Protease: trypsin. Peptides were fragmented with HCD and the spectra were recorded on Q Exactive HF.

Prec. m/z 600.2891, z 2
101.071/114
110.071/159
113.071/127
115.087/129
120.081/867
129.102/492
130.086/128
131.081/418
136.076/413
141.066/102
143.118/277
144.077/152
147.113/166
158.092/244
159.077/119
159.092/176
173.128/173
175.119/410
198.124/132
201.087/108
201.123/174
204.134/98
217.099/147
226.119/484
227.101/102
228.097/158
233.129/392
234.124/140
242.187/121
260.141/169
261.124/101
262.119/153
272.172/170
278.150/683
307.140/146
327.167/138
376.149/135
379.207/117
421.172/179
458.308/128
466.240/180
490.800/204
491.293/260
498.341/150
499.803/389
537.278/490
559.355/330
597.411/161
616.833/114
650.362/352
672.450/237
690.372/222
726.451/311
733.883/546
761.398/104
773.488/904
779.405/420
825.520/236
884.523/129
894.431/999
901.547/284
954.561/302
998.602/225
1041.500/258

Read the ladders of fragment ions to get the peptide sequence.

The precursor has m/z 600.2891 and charge 2+, which gives a neutral mass of 1198.564 Da.

The y-ion series, read from the C-terminus, with a start of 19.018 (water plus a proton):
y1 175.119: +156.101 = R
y3 379.207: +204.088 = a mass that would fit F + G
y4 466.240: +87.033 = S
y5 537.278: +71.038 = A
y6 650.362: +113.084 = L/I
y7 779.405: +129.043 = E
y8 894.431: +115.026 = D
y9 1041.500: +147.069 = F
Beyond the last y ion, up to the whole peptide (MH+): 158.07 = T with the terminal +57.02

b series, N-terminal end first, starting from the mass of a proton (1.007):
b1 159.077: +158.070 = T with the terminal +57.02
b3 421.172: +262.095 = a mass that would fit D + F, or M + M

Combined: (+57.02)-TFDELAS<gap 204.088>R. These steps give only the mass of each gap. Read L as L or I.

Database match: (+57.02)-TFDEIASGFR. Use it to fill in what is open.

- GF: calculated 204.090, observed 204.088
Calculated mass 1198.562 Da; observed 1198.564 Da.

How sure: 0.90
Assigned peaks:
  120.08 imm. F
  131.08 a_1
  158.09 y_1-NH3
  159.08 b_1
  175.12 y_1
  260.14 y_5-H2O++
  278.15 a_2
  379.21 y_3
  421.17 b_3
  466.24 y_4
  537.28 y_5
  650.36 y_6
  761.40 y_7-H2O
  779.41 y_7
  894.43 y_8
  1041.50 y_9